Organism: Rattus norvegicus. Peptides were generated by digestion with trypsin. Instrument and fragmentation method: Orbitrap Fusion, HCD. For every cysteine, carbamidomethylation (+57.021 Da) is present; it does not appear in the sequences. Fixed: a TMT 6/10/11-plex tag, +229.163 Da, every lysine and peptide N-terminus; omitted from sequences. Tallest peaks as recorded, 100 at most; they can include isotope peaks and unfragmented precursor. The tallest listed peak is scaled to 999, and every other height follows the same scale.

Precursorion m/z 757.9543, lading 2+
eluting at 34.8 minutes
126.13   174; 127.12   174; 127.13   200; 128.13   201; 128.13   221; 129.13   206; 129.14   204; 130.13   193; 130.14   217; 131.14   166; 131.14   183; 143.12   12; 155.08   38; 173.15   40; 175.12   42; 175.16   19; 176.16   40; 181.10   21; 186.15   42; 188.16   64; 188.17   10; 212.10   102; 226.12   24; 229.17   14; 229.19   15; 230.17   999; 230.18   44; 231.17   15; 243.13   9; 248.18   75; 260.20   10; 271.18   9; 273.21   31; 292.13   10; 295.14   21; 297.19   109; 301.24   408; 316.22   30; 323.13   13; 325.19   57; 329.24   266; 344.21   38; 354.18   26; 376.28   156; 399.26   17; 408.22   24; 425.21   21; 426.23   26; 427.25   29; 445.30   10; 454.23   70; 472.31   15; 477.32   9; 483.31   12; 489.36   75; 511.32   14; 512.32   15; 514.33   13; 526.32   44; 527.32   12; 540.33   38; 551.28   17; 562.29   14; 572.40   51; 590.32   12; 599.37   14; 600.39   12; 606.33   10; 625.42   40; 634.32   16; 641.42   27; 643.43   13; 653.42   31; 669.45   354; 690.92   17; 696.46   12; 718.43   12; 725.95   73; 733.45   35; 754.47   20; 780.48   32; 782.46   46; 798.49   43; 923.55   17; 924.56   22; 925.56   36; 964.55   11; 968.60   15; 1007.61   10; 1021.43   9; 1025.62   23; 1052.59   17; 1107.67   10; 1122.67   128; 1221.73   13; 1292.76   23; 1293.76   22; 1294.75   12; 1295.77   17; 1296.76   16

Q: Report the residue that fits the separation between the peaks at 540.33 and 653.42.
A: Gap 113.09: leucine or isoleucine (L/I), residue mass 113.08.

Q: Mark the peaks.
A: y1 at 376.28 | y2 at 489.36 | y4 at 733.45 | b1 at 329.24 | b3 at 483.31 | b4 at 540.33 | b5 at 653.42 | b6 at 782.46 | y3-CH4SO at 572.40 | y4-CH4SO at 669.45 | y5-CH4SO at 798.49 | y7-CH4SO at 968.60 | y8-CH4SO at 1025.62 | y9-CH4SO at 1122.67 | a1 at 301.24 | a5 at 625.42 | a6 at 754.47 | precursor-CH4SO++ at 725.95 | PGG internal at 212.10 | PGGI internal at 325.19 | PGGIE internal at 454.23 | PGGIEP internal at 551.28 | tag ion at 230.17 | reporter at 126.13 | reporter at 127.12 | reporter at 127.13 | reporter at 128.13 | reporter at 128.13 | reporter at 129.13 | reporter at 129.14 | reporter at 130.13 | reporter at 130.14 | reporter at 131.14 | reporter at 131.14 | tag ion M+1 at 231.17

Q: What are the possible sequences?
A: VPGGIEPM(+15.99)LK [confident, 99%]